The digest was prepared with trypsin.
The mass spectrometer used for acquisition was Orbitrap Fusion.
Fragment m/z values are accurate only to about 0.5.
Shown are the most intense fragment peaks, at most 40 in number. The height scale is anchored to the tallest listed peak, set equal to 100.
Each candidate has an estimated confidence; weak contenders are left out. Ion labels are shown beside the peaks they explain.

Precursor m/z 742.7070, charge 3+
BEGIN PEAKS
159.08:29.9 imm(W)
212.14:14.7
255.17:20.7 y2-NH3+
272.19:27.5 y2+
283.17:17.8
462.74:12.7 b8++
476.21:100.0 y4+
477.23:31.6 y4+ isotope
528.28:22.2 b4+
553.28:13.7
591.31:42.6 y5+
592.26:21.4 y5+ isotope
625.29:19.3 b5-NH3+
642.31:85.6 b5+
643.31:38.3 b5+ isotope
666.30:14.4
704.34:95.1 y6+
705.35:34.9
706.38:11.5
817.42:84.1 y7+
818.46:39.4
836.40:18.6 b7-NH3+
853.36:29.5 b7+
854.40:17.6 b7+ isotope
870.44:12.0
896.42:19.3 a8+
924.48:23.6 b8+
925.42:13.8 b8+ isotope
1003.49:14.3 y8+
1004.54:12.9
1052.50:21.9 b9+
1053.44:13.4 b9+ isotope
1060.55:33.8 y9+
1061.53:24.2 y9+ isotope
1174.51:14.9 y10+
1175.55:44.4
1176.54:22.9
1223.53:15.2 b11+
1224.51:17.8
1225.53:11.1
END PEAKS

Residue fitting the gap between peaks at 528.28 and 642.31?
Difference 114.03, in line with asparagine (N) (residue mass 114.04).

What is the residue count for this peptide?
Residues: 19.

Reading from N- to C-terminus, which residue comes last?
Arginine, written R.

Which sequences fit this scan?
1) ERLENPNAQNGWILDGFPR | 99%